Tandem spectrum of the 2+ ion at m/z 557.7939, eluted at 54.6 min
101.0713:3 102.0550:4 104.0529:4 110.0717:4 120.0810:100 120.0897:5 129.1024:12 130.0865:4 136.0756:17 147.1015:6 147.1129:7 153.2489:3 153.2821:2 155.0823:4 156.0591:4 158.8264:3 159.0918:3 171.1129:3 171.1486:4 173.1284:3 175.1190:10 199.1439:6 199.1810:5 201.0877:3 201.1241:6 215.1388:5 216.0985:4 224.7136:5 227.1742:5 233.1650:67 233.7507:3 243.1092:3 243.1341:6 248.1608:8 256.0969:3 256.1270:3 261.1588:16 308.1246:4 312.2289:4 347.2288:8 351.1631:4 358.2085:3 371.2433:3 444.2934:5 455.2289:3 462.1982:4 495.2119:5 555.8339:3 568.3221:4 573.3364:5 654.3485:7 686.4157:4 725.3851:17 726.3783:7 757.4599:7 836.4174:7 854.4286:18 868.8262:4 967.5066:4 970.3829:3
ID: FLEASGYVTK [99%]
PTMs: none; Molecular formula: C52H79N11O16; Monoisotopic mass: 1113.5706 Da; Mass error: +2.3 ppm; Backbone bonds with an ion: 7 of 9; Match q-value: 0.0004; Organism: Chlamydomonas reinhardtii; Measured neutral mass: 1113.573 Da
Fragment assignments: 147.1129 [y1] | 248.1608 [y2] | 347.2288 [y3] | 654.3485 [y6] | 725.3851 [y7] | 854.4286 [y8] | 967.5066 [y9] | 261.1588 [b2] | 129.1024 [y1-H2O] | 130.0865 [y1-NH3] | 836.4174 [y8-H2O] | 233.1650 [a2] | 173.1284 [VT-CO internal] | 201.0877 [EA internal] | 201.1241 [VT internal] | 215.1388 [LE-CO internal] | 216.0985 [ASG internal] | 243.1341 [LE internal] | 308.1246 [SGY internal] | 102.0550 [Imm-E] | 120.0810 [Imm-F] | 136.0756 [Imm-Y]

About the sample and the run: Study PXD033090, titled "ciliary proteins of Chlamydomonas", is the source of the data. The sample is from Chlamydomonas reinhardtii. Sample conditions: strain: 21gr (CC-1690, mt+); genotype: wild type; material: cilia. The protein sample was treated with trypsin for digestion. Which instrument and fragmentation? Q Exactive HF and HCD.